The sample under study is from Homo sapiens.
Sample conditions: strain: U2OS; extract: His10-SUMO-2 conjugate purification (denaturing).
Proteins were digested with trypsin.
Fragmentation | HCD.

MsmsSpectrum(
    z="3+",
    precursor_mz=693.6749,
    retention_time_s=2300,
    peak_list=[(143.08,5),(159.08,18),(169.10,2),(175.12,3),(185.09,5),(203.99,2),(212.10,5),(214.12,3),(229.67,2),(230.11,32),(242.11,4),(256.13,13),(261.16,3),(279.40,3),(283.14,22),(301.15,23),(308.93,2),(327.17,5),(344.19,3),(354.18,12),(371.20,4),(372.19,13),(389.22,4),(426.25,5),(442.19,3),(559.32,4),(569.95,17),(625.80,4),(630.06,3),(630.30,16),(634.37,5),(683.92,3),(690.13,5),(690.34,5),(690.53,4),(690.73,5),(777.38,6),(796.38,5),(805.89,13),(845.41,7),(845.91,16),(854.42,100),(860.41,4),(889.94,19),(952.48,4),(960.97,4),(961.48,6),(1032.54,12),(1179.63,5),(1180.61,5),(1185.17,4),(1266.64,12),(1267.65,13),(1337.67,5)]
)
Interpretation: SAAAAPGSEASFTESRGLQNK
P(correct): 0.99
Alternatives: -
Molecular formula: C86H139N27O33 | Theoretical neutral mass: 2078.0029 Da | Matched intensity: 72% | Bond coverage: 12 of 20 | From protein: Zinc finger protein 608 (ZNF608, Q9ULD9) | Residues: 440-460 | Precursor neutral mass: 2078.003 Da | Order not shown by the fragments: S1-A2, S8-E9, S11-F12, T13-R16, G17-L18, N20-K21
Ions assigned: 143.08 internal AA, 159.08 b2+, 169.10 internal AP, 212.10 b3-H2O+, 214.12 internal AAA, 230.11 b3+, 242.11 internal PGS, 261.16 y2+, 283.14 b4-H2O+, 301.15 b4+, 344.19 a5+, 354.18 b5-H2O+, 372.19 b5+, 389.22 y3+, 559.32 y5+, 777.38 y14++, 805.89 y15++, 845.41 y16-H2O++, 845.91 b18++, 854.42 y16++, 889.94 y17++, 960.97 y19++, 961.48 y19++ isotope, 1032.54 y9+, 1266.64 y11+, 1267.65 y11+ isotope, 1337.67 y12+